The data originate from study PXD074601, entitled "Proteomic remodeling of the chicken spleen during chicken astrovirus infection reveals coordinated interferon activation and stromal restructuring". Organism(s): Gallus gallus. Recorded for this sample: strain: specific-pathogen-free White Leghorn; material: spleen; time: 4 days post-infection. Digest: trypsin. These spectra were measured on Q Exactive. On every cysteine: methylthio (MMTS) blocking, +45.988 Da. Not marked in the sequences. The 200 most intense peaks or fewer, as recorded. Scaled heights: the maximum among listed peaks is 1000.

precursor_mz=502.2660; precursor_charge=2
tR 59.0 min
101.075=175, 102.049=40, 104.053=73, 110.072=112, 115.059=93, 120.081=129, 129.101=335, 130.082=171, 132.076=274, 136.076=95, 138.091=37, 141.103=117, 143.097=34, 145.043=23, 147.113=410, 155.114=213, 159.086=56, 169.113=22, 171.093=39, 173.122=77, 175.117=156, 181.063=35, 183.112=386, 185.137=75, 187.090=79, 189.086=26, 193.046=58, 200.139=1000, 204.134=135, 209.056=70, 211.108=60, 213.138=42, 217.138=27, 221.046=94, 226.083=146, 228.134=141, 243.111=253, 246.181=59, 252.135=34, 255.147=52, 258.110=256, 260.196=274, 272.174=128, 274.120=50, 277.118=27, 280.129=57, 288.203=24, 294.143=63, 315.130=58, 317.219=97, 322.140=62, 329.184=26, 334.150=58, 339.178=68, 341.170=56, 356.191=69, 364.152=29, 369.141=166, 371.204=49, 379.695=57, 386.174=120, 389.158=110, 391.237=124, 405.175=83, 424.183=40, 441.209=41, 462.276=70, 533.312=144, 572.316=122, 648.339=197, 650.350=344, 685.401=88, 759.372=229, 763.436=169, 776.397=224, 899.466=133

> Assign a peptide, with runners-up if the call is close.
NLQDAAMLK [very high, 99%]

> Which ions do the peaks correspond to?
imm. M at 104.05, y1-H2O at 129.10, y1 at 147.11, a2 at 200.14, b2-NH3 at 211.11, b2 at 228.13, internal DAA at 258.11, y2 at 260.20, internal AAM at 274.12, internal QDA at 315.13, b3 at 356.19, y7-H2O^2 at 379.70, y3 at 391.24, y4 at 462.28, y5 at 533.31, y6 at 648.34, y7-NH3 at 759.37, y7 at 776.40

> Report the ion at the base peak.
At m/z 200.139 the ion is a2, which denotes the first 2 residues (NL), charge 1+, minus CO.

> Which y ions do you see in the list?
y1, y2, y3, y4, y5, y6 and y7.